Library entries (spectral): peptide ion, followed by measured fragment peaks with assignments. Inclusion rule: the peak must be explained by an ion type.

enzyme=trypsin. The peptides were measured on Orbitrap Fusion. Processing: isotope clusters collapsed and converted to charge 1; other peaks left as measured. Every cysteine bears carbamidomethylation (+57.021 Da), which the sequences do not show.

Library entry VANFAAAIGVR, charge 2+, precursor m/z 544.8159
[
120.081/729 [immonium F]
143.118/385 [a_2]
158.093/123 [y_1-NH3]
171.113/478 [b_2]
175.120/390 [y_1]
242.151/55 [int. AIG]
285.156/316 [b_3]
331.209/170 [y_3]
333.155/119 [int. ANF]
444.294/127 [y_4]
515.330/231 [y_5]
586.367/796 [y_6]
657.405/999 [y_7]
804.466/320 [y_8]
918.518/426 [y_9]
]
Estimated confidence: very strong, 99%

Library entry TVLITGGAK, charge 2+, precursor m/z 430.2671
[
129.102/303 [y_1-H2O]
130.087/84 [y_1-NH3]
147.113/143 [y_1]
173.129/999 [a_2]
183.113/44 [b_2-H2O]
200.139/168 [y_2-H2O]
201.123/325 [b_2]
218.150/36 [y_2]
275.172/49 [y_3]
287.134/42 [int. TGGA]
332.192/101 [y_4]
421.752/51 [prec-NH3++]
433.241/316 [y_5]
546.325/200 [y_6]
659.408/537 [y_7]
]
Estimated confidence: very strong, 99%

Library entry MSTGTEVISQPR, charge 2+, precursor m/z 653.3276
[
101.071/323 [immonium Q]
104.053/362 [immonium M]
175.118/369 [y_1]
191.085/301 [a_2]
219.080/240 [b_2]
272.171/631 [y_2]
487.262/943 [y_4]
600.345/999 [y_5]
699.414/913 [y_6]
828.452/572 [y_7]
929.495/234 [y_8]
986.515/501 [y_9]
1087.561/310 [y_10]
]
Estimated confidence: very strong, 99%